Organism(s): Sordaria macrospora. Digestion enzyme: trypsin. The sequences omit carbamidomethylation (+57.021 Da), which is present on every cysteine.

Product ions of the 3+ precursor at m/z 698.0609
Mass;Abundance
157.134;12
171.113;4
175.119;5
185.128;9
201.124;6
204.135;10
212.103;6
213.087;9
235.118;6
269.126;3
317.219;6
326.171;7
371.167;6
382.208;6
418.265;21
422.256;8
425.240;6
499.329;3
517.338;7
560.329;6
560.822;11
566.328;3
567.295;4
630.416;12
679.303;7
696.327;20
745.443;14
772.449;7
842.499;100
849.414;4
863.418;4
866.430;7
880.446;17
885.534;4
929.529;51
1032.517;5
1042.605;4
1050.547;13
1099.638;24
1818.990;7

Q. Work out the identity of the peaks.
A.
204.135  y(2) +GK
317.219  y(3) +L
418.265  y(4) +T
517.338  y(5) +V
630.416  y(6) +L
745.443  y(7) +D
842.499  y(8) +P
929.529  y(9) +S
1042.605  y(10) +L
1099.638  y(11) +G
185.128  b(2) +LA
566.328  b(6)
880.446  b(9) +GQE
1050.547  b(11) +LG
201.124  y(4)-NH3(2+)
499.329  y(5)-H2O
863.418  b(9)-NH3
157.134  a(2)
171.113  internal-GL
212.103  internal-PN
213.087  internal-PD
269.126  internal-PNG
326.171  internal-PDL
382.208  internal-PNGL
425.240  internal-PDLV

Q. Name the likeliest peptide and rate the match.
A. LAPNGLGQELGLSPDLVTLGK (very high, 99%)

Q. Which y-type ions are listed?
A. y2, y3, y4, y5, y6, y7, y8, y9, y10 and y11.

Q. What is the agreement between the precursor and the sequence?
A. Calculation gives m/z 698.0598, hence an error of +1.6 ppm.